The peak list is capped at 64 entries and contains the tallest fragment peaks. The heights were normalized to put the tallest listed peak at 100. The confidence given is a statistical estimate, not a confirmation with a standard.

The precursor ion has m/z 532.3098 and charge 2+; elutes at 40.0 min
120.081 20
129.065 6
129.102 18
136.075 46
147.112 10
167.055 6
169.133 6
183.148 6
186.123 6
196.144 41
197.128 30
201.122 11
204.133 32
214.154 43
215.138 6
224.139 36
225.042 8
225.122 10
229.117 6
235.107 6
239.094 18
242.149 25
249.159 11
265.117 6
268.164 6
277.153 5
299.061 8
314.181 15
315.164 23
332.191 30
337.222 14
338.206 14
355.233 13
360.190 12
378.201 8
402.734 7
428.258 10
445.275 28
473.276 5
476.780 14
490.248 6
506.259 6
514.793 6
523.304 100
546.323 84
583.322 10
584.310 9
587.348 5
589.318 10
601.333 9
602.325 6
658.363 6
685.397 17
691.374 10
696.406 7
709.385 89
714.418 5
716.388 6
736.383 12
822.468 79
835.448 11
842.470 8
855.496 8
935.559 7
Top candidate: QLLYTLQGK, 99%
Formula: C49H82N12O14 | Precursor error: -2.2 ppm | Backbone bonds with an ion: 8 of 8 | From protein: Outer kinetochore KNL1 complex subunit ZWINT (ZWINT, O95229) | Residues the ladder does not order: none
Assigned peaks:
120.081 20 none
129.065 6 none
129.102 18 y1-H2O
136.075 46 Imm-Y
147.112 10 y1
167.055 6 none
169.133 6 none
183.148 6 none
186.123 6 y2-H2O
196.144 41 none
197.128 30 internal TL-H2O
201.122 11 none
204.133 32 y2
214.154 43 a2
215.138 6 internal TL
224.139 36 b2-H2O
225.042 8 none
225.122 10 b2-NH3
229.117 6 none
235.107 6 none
239.094 18 none
242.149 25 b2
249.159 11 internal LY-CO
265.117 6 internal YT
268.164 6 none
277.153 5 internal LY
299.061 8 none
314.181 15 y3-H2O
315.164 23 y3-NH3
332.191 30 y3
337.222 14 b3-H2O
338.206 14 b3-NH3
355.233 13 b3
360.190 12 internal LYT-H2O
378.201 8 internal LYT
402.734 7 y7-H2O^2
428.258 10 none
445.275 28 y4
473.276 5 none
476.780 14 none
490.248 6 none
506.259 6 internal YTLQ
514.793 6 none
523.304 100 prec-H2O^2
546.323 84 y5
583.322 10 none
584.310 9 none
587.348 5 none
589.318 10 none
601.333 9 b5-H2O
602.325 6 none
658.363 6 none
685.397 17 none
691.374 10 y6-H2O
696.406 7 none
709.385 89 y6
714.418 5 b6-H2O
716.388 6 none
736.383 12 none
822.468 79 y7
835.448 11 none
842.470 8 b7-H2O
855.496 8 none
935.559 7 y8

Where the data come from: Origin (species): Homo sapiens. Fragmentation method: HCD.